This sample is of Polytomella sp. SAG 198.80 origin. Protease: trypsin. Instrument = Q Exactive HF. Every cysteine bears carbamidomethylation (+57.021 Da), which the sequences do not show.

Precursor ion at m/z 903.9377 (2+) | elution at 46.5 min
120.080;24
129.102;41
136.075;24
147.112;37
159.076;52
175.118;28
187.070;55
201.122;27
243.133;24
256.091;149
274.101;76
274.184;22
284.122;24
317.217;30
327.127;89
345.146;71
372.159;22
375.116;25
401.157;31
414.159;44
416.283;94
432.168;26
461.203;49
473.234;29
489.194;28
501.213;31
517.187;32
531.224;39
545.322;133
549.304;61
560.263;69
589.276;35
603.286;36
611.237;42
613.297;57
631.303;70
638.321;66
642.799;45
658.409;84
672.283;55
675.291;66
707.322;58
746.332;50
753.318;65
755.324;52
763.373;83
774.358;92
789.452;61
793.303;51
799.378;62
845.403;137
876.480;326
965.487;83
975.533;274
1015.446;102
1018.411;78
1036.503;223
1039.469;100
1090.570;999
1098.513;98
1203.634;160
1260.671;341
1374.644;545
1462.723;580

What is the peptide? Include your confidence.
DASASDGIDVSMLEVAVK
Estimated confidence: 99%
Next best: none found

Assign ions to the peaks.
y(10)	1090.570
y(14)	1462.723
y(12)	1260.671
y(8)	876.480
y(9)	975.533
b(3)-H2O	256.091
y(5)	545.322
y(4)	416.283
b(4)-H2O	327.127
y(6)	658.409
b(11)	1018.411
b(3)	274.101
y(7)	789.452
b(2)	187.070
a(2)	159.076
int(SMLE)	461.203
b(5)-H2O	414.159
y(1)-H2O	129.102
y(1)	147.112
y(3)	317.217
b(5)	432.168
int(LE)	243.133

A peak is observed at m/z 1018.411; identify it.
m/z 1018.411 = b(11); the first 11 residues (DASASDGIDVS), charge 1+.

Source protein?
Nicotinate-nucleotide pyrophosphorylase [carboxylating] (PPAR00522_LOCUS2048, A0A7S0USH4, Polytomella parva), residues 253 to 270.

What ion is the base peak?
That's y(10) at m/z 1090.570, in other words the last 10 residues (DVSMLEVAVK), charge 1+.

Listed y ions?
y1, y3, y4, y5, y6, y7, y8, y9, y10, y12 and y14.